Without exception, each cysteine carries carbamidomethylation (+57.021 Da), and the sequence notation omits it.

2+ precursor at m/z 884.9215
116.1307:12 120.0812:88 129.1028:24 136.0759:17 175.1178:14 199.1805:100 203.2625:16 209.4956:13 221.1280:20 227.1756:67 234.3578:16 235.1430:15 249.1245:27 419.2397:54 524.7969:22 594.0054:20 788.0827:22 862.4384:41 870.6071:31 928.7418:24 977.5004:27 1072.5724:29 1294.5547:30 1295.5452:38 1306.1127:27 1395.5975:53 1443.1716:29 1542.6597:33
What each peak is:
| m/z | ion |
|---|---|
| 120.0812 | Imm-F |
| 175.1178 | y1 |
| 199.1805 | a2 |
| 221.1280 | internal FT-CO |
| 227.1756 | b2 |
| 249.1245 | internal FT |
| 419.2397 | y3 |
| 862.4384 | y7 |
| 1294.5547 | y11 |
| 1395.5975 | y12 |
| 1542.6597 | y13 |
Peptide: LLFTDDSDSENLPFR
Assignment confidence: highly likely
Modified residues: none
Calculated monoisotopic mass: 1767.8315 Da
Error: -1.7 ppm
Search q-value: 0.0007
From protein: Peptide YY (Pyy, Q9EPS2)
Position in protein: 77-91
Species: Mus musculus
Neutral mass: 1767.828 Da

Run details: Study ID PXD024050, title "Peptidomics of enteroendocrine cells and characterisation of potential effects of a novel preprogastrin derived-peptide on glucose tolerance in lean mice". Source species: Mus musculus. Protease: none. Instrument for these spectra: Q Exactive.